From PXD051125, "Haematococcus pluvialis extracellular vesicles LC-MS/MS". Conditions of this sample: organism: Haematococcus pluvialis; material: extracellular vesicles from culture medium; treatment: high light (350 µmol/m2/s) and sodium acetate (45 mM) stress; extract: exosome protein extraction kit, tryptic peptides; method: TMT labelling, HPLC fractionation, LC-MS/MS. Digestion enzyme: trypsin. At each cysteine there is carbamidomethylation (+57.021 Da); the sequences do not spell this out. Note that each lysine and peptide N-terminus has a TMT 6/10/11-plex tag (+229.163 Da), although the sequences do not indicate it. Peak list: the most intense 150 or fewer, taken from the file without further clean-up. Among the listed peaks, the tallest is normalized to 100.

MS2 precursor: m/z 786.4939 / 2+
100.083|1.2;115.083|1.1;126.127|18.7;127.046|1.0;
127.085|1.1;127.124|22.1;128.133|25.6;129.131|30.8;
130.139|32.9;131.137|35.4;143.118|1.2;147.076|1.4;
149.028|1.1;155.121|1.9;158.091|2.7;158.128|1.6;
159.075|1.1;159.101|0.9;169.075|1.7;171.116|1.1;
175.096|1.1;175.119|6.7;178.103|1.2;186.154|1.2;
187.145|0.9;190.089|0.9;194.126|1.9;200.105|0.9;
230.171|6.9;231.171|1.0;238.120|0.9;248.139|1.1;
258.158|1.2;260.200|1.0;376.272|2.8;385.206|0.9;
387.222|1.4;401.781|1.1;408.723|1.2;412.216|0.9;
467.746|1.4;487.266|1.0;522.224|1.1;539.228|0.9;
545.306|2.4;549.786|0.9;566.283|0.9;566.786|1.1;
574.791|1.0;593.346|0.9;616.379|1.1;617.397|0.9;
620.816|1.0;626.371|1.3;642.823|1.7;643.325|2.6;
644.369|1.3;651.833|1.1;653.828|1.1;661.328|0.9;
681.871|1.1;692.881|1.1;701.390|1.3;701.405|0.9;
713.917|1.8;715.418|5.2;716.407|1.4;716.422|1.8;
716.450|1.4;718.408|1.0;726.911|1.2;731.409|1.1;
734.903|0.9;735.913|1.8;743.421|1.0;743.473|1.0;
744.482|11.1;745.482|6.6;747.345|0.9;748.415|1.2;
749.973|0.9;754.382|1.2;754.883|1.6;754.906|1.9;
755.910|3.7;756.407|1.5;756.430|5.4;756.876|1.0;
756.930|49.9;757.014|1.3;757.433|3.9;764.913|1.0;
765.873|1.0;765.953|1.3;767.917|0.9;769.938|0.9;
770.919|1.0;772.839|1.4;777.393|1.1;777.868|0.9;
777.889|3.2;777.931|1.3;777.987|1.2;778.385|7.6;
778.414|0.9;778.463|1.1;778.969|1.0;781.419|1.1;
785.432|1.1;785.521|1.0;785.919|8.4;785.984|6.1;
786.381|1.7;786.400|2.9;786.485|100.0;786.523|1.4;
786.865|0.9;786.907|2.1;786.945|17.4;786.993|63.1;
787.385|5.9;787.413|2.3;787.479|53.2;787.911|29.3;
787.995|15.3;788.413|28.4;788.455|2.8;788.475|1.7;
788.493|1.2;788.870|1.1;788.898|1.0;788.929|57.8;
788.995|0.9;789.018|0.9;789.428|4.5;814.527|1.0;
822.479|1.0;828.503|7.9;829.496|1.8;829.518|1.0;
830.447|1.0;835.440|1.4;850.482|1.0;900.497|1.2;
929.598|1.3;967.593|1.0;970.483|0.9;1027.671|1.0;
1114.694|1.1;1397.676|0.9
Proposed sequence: VESVAIPASIK
Match confidence: 0.90
Formula: C66[13C]8H128N14[15N]2O20
Mass error: +2.1 ppm
Matched intensity: 38%
Bond coverage: 6 of 10
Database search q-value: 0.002
Neutral mass: 1570.973 Da
Peaks accounted for: 126.13: reporter; 127.12: reporter; 128.13: reporter; 129.13: reporter; 130.14: reporter; 131.14: reporter; 230.17: intact tag; 376.27: y(1); 545.31: b(3); 626.37: b(4)-H2O; 644.37: b(4); 715.42: b(5); 716.42: b(5) iso1; 744.48: y(5); 745.48: y(5) iso1; 777.99: p-NH3++; 786.49: p++; 828.50: b(6); 1027.67: y(8); 1114.69: y(9)